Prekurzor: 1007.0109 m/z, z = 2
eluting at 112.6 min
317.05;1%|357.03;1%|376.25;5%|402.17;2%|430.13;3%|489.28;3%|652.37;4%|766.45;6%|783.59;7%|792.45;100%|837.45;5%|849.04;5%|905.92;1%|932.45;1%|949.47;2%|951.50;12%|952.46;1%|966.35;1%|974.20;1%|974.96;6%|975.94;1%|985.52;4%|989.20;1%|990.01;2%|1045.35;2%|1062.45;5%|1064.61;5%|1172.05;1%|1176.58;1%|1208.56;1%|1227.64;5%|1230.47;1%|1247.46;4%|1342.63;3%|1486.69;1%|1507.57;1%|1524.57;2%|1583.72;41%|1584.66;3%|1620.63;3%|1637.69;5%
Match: DSNIPGSDYINANYIK[TMT6plex], near certain
Calculated monoisotopic mass: 2012.0054 Da; Precursor error: +0.9 ppm; Matched intensity: 89%; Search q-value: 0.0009; Source protein: Tyrosine-protein phosphatase non-receptor type 6 (PTPN6, P29350); Order taken from the database: D1-N3, P5-S7
Ion assignments:
317.05;1% "b3"|357.03;1% "unassigned"|376.25;5% "y1"|402.17;2% "a4"|430.13;3% "b4"|489.28;3% "y2"|652.37;4% "y3"|766.45;6% "y4"|783.59;7% "y12-H2O^2"|792.45;100% "y12^2"|837.45;5% "y5"|849.04;5% "y13^2"|905.92;1% "unassigned"|932.45;1% "unassigned"|949.47;2% "unassigned"|951.50;12% "y6"|952.46;1% "y6+i"|966.35;1% "unassigned"|974.20;1% "unassigned"|974.96;6% "unassigned"|975.94;1% "unassigned"|985.52;4% "unassigned"|989.20;1% "unassigned"|990.01;2% "unassigned"|1045.35;2% "b10-NH3"|1062.45;5% "b10"|1064.61;5% "y7"|1172.05;1% "unassigned"|1176.58;1% "unassigned"|1208.56;1% "unassigned"|1227.64;5% "y8"|1230.47;1% "b12-NH3"|1247.46;4% "b12"|1342.63;3% "y9"|1486.69;1% "unassigned"|1507.57;1% "b14-NH3"|1524.57;2% "b14"|1583.72;41% "y12"|1584.66;3% "y12+i"|1620.63;3% "b15-NH3"|1637.69;5% "b15"

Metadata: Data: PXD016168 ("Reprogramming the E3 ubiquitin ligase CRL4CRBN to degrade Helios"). The sample was obtained from Homo sapiens. Recorded for this sample: run type: fraction series; strain: Jurkat; material: cells; health: T-cell acute lymphoblastic leukemia cell line; time: 4 hours; tmt channels: vehicle (DMSO) x3, ALV1 1 µM, ALV2 1 µM; fraction: 2. Digestion enzyme: trypsin. Mass spectrometer Orbitrap Fusion Lumos, fragmentation CID. The fragment scans are low resolution (about ±0.5 m/z).